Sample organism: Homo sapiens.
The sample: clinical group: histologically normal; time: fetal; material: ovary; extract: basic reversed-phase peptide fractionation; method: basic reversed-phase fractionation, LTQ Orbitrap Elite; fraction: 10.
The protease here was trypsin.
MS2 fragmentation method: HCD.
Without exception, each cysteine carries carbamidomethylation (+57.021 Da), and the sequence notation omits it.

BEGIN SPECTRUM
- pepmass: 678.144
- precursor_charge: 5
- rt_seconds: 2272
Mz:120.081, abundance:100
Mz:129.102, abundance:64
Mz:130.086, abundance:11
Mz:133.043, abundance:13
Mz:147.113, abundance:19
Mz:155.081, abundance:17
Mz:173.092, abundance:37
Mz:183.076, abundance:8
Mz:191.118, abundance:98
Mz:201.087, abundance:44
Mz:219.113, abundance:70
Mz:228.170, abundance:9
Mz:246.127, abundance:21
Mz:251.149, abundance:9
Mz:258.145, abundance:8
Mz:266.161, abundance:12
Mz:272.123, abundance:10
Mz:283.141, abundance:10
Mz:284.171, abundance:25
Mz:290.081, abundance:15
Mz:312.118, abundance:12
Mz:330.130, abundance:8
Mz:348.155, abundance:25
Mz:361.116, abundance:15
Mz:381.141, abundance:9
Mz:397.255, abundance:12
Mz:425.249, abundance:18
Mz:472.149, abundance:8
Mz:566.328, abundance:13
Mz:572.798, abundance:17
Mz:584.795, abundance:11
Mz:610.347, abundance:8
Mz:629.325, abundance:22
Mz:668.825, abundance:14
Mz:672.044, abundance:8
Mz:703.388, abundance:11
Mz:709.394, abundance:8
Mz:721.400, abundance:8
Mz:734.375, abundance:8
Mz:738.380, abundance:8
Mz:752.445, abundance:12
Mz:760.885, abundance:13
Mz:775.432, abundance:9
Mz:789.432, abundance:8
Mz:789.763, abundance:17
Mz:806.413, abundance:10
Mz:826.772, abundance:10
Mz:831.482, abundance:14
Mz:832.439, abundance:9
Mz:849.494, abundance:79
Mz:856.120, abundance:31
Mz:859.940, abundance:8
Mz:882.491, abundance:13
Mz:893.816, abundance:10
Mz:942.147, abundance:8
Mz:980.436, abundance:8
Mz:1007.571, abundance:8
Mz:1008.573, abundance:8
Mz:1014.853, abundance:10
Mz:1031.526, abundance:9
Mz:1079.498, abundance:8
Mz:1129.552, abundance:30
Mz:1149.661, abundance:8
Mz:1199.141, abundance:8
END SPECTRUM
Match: FAEAECLAESHQHLSKESLAGNKPANAVLHK (prob. 90%)
Formula: C146H232N44O47S
Explained intensity: 72%
Backbone bonds with an ion: 14 of 30
Taxon: Homo sapiens
Observed mass: 3385.684 Da
Residues whose order the peaks leave open: F1-A2, A4-C6, S10-Q12, H13-L14, S15-L19, A20-K23, A25-V28
Labelled peaks:
120.08: imm F
129.10: y1-H2O
130.09: y1-NH3
133.04: imm C(cam)
147.11: y1
173.09: internal-AE-CO
183.08: internal-AE-H2O
191.12: a2
201.09: internal-AE
219.11: b2
251.15: internal-HL
258.15: internal-KE
266.16: y2-H2O
272.12: internal-AEA
283.14: internal-PAN
284.17: y2
290.08: internal-EC
312.12: internal-EAE-H2O
330.13: internal-EAE
348.16: b3
361.12: internal-AEC
397.26: y3
425.25: y8 2+
566.33: internal-PANAVL
610.35: y12 2+
672.04: y19 3+
752.45: y7
789.43: y22 3+
789.76: y22 3+ M+1
832.44: y23 3+
849.49: y8
856.12: y24 3+
882.49: y17 2+
893.82: y25 3+
1007.57: y19 2+